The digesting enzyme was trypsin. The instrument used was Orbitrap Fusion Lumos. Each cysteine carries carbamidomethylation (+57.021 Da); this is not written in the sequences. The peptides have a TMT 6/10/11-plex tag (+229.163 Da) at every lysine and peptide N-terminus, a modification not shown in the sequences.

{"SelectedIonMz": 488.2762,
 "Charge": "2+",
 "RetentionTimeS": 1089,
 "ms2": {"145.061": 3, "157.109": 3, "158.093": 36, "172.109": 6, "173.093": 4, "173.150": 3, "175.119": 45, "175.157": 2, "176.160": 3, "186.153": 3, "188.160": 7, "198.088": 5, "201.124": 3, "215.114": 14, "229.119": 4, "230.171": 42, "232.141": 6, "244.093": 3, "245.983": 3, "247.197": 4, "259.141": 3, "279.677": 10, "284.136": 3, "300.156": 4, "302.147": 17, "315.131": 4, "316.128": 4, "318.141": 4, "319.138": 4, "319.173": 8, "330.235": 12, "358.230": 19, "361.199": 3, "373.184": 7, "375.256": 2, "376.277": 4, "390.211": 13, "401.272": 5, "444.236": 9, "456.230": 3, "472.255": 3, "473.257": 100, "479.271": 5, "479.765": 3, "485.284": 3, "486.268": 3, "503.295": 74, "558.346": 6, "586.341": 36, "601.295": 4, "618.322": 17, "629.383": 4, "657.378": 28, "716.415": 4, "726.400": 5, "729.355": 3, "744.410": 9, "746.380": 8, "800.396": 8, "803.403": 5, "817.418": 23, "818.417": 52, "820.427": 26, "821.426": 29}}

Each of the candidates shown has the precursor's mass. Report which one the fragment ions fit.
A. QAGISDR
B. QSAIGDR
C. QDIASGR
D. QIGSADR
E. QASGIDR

Final answer: C, QDIASGR. b and y ions matched in the spectrum: 3 for A, 4 for B, 11 for C, 3 for D and 3 for E.

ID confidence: high
Ion assignments:
int SG: 145.061
y1-18: 157.109
y1-17: 158.093
y1: 175.119
int DI-28: 201.124
y2-17: 215.114
int DI: 229.119
whole tag: 230.171
y2: 232.141
int DIA: 300.156
y3-17: 302.147
y3: 319.173
a1: 330.235
b1: 358.230
y4-17: 373.184
y4: 390.211
b2-17: 456.230
b2: 473.257
precursor-18^2+: 479.271
precursor-17^2+: 479.765
y5-18: 485.284
y5-17: 486.268
y5: 503.295
a3: 558.346
b3: 586.341
y6-17: 601.295
y6: 618.322
a4: 629.383
b4: 657.378
a5: 716.415
b5-18: 726.400
b5: 744.410